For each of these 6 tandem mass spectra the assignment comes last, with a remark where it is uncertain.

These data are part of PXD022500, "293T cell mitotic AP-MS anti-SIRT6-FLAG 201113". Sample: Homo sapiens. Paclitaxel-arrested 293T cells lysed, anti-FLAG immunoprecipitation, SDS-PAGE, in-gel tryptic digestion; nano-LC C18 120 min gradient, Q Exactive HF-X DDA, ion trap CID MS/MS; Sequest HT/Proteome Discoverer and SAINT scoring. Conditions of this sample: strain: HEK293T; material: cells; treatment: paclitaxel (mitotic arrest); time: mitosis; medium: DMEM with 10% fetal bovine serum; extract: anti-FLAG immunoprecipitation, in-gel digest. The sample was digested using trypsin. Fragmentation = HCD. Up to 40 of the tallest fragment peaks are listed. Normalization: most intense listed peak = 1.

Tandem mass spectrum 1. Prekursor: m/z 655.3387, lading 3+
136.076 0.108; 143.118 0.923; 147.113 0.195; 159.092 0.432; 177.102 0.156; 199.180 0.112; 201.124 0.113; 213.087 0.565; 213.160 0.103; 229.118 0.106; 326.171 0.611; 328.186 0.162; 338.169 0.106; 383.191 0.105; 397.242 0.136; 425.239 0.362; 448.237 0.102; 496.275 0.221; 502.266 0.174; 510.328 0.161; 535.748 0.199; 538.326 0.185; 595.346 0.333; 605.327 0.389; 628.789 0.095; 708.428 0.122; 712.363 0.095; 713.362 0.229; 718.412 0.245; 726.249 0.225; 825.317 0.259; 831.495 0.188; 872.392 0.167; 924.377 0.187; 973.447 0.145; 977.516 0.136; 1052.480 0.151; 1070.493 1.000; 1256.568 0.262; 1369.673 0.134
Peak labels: y1 +K at 147.113; y6 at 712.363; y7 +C(+57.02) at 872.392; y8 +T at 973.447; y9 +P at 1070.493; y9++ at 535.748; y10 +W at 1256.568; y10++ at 628.789; y11 +L at 1369.673; b3 +(+57.02)-IPD at 383.191; b4 +I at 496.275; b5 +V at 595.346; b6 +L at 708.428; y9-H2O at 1052.480; a1 at 143.118; DI-CO internal at 201.124; PD internal at 213.087; IV internal at 213.160; DI internal at 229.118; PDI internal at 326.171; DIV internal at 328.186; PDIV internal at 425.239; PDIVL internal at 538.326; PTC(+57.02)HDD internal at 726.249; imm(W) at 159.092
ID: (+57.02)-IPDIVLWPTC(+57.02)HDDVVK
Confidence: 65%
Close rivals: IPD(+57.02)IVLWPTC(+57.02)HDDVVK - 5%; anything else - 30%
These differ only in where the modification sits.

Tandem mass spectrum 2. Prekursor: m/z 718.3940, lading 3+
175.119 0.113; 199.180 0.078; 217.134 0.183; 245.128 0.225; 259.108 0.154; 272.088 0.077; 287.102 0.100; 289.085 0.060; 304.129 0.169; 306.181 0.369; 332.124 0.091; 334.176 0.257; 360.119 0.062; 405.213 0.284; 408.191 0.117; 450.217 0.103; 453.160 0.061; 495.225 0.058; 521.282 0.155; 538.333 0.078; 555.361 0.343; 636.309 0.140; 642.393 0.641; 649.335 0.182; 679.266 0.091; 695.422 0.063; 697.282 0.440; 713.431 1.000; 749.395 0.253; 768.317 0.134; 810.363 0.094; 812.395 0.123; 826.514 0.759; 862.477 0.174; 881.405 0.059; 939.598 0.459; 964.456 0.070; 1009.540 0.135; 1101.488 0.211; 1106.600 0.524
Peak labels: y1 +R at 175.119; y5 at 555.361; y6 +S at 642.393; y7 +A at 713.431; y8 +I at 826.514; y9 +L at 939.598; b2 +(+57.02)-LY at 334.176; b3 +A at 405.213; b5 +PF at 649.335; b6 +Y at 812.395; b9 +SSD at 1101.488; y5-NH3 at 538.333; y7-H2O at 695.422; a2 at 306.181; PF-CO internal at 217.134; PF internal at 245.128; PFY internal at 408.191; YSSD internal at 453.160; PFYS internal at 495.225; PFYSSD internal at 697.282
ID: (+57.02)-LYAPFYSSDILIASPLGLR
Confidence: 70%
Close rivals: anything else - 30%

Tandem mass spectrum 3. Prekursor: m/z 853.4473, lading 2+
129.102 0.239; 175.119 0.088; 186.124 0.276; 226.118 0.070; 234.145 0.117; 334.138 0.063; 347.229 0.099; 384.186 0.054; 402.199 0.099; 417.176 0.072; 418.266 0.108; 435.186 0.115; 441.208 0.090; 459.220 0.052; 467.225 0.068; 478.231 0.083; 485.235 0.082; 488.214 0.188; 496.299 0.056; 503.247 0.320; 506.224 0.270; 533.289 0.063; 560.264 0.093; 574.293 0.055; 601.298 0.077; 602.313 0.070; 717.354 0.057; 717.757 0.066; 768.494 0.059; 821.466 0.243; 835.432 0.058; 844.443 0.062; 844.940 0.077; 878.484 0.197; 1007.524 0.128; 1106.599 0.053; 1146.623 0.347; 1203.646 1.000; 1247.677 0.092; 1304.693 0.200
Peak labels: y1 +R at 175.119; y4 +AIH at 496.299; y7 +PE(+57.02)V at 878.484; y8 +E at 1007.524; y9 +V at 1106.599; y10 +P at 1203.646; y11 +T at 1304.693; b4 at 402.199; b5 +T at 503.247; b4-H2O at 384.186; b5-H2O at 485.235; precursor-H2O++ at 844.443; precursor-NH3++ at 844.940; GK internal at 186.124
ID: DTGKTPVEPE(+57.02)VAIHR
Confidence: 40%
Close rivals: DTGKTPVE(+57.02)PEVAIHR - 30%; anything else - 30%
These differ only in where the modification sits.

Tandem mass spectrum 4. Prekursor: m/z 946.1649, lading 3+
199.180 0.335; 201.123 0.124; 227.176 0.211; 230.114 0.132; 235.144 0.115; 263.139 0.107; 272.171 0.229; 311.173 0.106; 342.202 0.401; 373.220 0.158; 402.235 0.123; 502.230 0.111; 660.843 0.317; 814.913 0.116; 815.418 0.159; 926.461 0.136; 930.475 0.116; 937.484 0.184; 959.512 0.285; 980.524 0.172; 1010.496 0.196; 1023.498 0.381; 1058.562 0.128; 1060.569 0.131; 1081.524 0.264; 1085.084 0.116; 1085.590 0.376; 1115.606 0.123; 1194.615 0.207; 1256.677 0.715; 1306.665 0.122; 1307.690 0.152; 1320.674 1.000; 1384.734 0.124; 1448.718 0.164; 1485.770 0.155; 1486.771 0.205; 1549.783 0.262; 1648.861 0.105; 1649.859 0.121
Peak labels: y2 +PR at 272.171; y3 +T at 373.220; y8 at 1023.498; y11 +PTV at 1320.674; y11++ at 660.843; y12 +Q at 1448.718; y13 +T at 1549.783; y14 +V at 1648.861; b2 +LL at 227.176; b3 +D at 342.202; b10 at 1060.569; y8-CH4SO at 959.512; y11-CH4SO at 1256.677; y12-CH4SO at 1384.734; b8-H2O at 815.418; b9-NH3 at 930.475; a2 at 199.180; SL internal at 201.123; TQ internal at 230.114; PTVGM(+15.99) internal at 502.230; y14 isotope at 1649.859
ID: LLDFGSLSNLQVTQPTVGM(+15.99)NFK(+57.02)TPR
Confidence: 35%
Close rivals: anything else - 65%

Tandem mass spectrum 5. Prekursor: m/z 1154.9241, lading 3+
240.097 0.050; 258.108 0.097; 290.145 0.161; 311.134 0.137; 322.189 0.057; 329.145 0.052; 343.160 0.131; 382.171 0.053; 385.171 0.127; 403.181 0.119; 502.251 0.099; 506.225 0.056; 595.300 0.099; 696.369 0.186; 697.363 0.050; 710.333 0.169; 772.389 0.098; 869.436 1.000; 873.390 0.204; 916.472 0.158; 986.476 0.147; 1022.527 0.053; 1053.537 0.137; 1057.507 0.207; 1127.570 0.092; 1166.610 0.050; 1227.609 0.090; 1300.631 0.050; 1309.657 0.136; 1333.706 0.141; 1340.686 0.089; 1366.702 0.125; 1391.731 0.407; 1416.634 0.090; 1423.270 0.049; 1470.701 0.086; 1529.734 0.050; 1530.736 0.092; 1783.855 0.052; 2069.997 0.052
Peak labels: y2 +DR at 290.145; y8 at 916.472; y9 +H at 1053.537; y10 +L at 1166.610; y12 +PQ at 1391.731; y12++ at 696.369; y23++ at 1309.657; b2 +EQ at 258.108; b3 +A at 329.145; b2-H2O at 240.097; b3-H2O at 311.134; b4-H2O at 382.171
ID: EQAASELIGQLYDHITEAVPQLHGEVLLDDR at M+3
Confidence: 90%
Taxon: Homo sapiens
Order taken from the database: E1-Q2, A4-I8, G9-V19, P20-Q21, G24-D29, D30-R31

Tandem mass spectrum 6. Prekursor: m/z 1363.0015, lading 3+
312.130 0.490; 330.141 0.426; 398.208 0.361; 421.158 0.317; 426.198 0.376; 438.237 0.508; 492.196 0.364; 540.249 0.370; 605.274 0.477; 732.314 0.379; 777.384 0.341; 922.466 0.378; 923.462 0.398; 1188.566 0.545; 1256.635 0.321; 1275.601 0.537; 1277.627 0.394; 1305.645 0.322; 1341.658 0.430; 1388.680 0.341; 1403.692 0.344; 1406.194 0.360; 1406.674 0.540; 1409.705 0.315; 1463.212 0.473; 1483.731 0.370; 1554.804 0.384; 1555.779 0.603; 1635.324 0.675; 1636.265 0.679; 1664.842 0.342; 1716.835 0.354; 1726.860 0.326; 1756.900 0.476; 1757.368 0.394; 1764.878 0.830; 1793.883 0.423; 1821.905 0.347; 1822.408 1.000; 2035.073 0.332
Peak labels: y3 +YQK at 438.237; y7 at 922.466; y9 +HE at 1188.566; y10 +S at 1275.601; y23++ at 1406.194; y26++ +ALI at 1554.804; y29++ +PYC(+57.02) at 1764.878; y30++ +N at 1821.905; b4 at 330.141; b24++ at 1341.658; b4-H2O at 312.130; b5-NH3 at 426.198; b6-NH3 at 540.249; PYC(+57.02) internal at 421.158; PYC(+57.02)A internal at 492.196; PYC(+57.02)AL internal at 605.274; y7 isotope at 923.462; y30++ isotope at 1822.408
ID: NGTGINPYC(+57.02)ALIEEAYGLDKIEFLQSHENQEIYQK at M+2
Confidence: 90%
Taxon: Homo sapiens
Order taken from the database: N1-G4, P7-C9, A10-I12, E13-L24, H27-E28, N29-I32, Y33-K35